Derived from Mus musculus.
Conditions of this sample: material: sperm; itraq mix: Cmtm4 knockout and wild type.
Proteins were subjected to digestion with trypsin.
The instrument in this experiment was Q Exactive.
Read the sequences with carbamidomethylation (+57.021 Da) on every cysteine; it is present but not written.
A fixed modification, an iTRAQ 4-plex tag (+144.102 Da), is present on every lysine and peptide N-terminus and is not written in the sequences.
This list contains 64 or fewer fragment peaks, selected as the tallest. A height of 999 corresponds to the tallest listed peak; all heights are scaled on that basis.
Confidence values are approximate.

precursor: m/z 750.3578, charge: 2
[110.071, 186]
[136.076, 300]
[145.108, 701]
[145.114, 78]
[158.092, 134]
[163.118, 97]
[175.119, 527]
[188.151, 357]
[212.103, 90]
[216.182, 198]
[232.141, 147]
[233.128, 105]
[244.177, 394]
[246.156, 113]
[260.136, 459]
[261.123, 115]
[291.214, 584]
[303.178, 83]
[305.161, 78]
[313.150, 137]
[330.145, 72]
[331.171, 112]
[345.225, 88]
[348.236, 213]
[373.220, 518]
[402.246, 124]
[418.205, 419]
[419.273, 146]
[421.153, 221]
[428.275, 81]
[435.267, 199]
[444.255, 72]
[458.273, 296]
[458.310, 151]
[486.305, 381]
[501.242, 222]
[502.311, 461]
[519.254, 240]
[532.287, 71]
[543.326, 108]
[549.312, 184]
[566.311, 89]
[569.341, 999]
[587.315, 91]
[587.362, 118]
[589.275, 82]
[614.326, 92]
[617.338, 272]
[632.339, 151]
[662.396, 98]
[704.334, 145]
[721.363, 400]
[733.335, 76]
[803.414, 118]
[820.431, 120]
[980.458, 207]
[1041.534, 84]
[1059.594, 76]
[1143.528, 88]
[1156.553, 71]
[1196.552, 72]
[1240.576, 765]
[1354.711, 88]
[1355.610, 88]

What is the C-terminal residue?
R, that is, arginine.

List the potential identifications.
DPYCVPNTYAR
How sure: 99%

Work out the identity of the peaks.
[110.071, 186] [unassigned]
[136.076, 300] [immonium Y]
[145.108, 701] [whole tag]
[145.114, 78] [unassigned]
[158.092, 134] [y1-NH3+]
[163.118, 97] [unassigned]
[175.119, 527] [y1+]
[188.151, 357] [unassigned]
[212.103, 90] [unassigned]
[216.182, 198] [unassigned]
[232.141, 147] [a1+]
[233.128, 105] [unassigned]
[244.177, 394] [unassigned]
[246.156, 113] [y2+]
[260.136, 459] [b1+]
[261.123, 115] [unassigned]
[291.214, 584] [unassigned]
[303.178, 83] [unassigned]
[305.161, 78] [unassigned]
[313.150, 137] [internal-PNT]
[330.145, 72] [unassigned]
[331.171, 112] [unassigned]
[345.225, 88] [unassigned]
[348.236, 213] [unassigned]
[373.220, 518] [unassigned]
[402.246, 124] [unassigned]
[418.205, 419] [unassigned]
[419.273, 146] [unassigned]
[421.153, 221] [internal-PYC]
[428.275, 81] [unassigned]
[435.267, 199] [unassigned]
[444.255, 72] [unassigned]
[458.273, 296] [unassigned]
[458.310, 151] [unassigned]
[486.305, 381] [unassigned]
[501.242, 222] [unassigned]
[502.311, 461] [unassigned]
[519.254, 240] [unassigned]
[532.287, 71] [unassigned]
[543.326, 108] [unassigned]
[549.312, 184] [unassigned]
[566.311, 89] [unassigned]
[569.341, 999] [unassigned]
[587.315, 91] [unassigned]
[587.362, 118] [unassigned]
[589.275, 82] [unassigned]
[614.326, 92] [unassigned]
[617.338, 272] [unassigned]
[632.339, 151] [unassigned]
[662.396, 98] [unassigned]
[704.334, 145] [y6-NH3+]
[721.363, 400] [y6+]
[733.335, 76] [unassigned]
[803.414, 118] [unassigned]
[820.431, 120] [y7+]
[980.458, 207] [y8+]
[1041.534, 84] [unassigned]
[1059.594, 76] [unassigned]
[1143.528, 88] [y9+]
[1156.553, 71] [unassigned]
[1196.552, 72] [unassigned]
[1240.576, 765] [y10+]
[1354.711, 88] [unassigned]
[1355.610, 88] [unassigned]

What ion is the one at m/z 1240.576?
m/z 1240.576 is due to y10+, that is, the last 10 residues (PYCVPNTYAR), charge 1+.

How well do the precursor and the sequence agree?
From the calculated m/z, 750.3571, an error of +0.9 ppm follows.